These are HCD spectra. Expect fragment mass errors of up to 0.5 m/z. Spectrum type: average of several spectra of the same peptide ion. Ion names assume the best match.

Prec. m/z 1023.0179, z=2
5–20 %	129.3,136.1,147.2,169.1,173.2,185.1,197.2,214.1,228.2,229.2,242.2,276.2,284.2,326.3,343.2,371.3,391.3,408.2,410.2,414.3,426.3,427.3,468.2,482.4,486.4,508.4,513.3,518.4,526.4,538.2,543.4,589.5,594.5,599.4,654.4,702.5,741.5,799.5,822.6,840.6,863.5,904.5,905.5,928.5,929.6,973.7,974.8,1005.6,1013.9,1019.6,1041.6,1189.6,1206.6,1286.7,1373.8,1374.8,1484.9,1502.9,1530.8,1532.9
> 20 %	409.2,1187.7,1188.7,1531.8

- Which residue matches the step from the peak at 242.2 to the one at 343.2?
  The gap comes to 101.0. The residue that fits is threonine (T), residue mass 101.0.

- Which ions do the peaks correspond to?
  y1 (147.2), a2 (214.1), b2 (242.2), b3-NH3 (326.3), b3 (343.2), y3-H2O (371.3), b4-H2O (426.3), y4 (518.4), b5-NH3 (526.4), b5 (543.4), y5 (589.5), y11^2 (594.5), b6-H2O (654.4), y6 (702.5), b7-H2O (741.5), y7-H2O (799.5), b8-H2O (840.6), y8 (904.5), y8 iso1 (905.5), y9 (1019.6), y11 (1187.7), y11 iso1 (1188.7), y12 (1286.7), y13 (1373.8), y13 iso1 (1374.8), y14-H2O (1484.9), y14 (1502.9)

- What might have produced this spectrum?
  QITTVESVPADSDLAEELK
Estimated confidence: very high

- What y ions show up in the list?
  y1, y4, y5, y6, y8, y9, y11, y12, y13 and y14.

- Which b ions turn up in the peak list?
  b2, b3 and b5.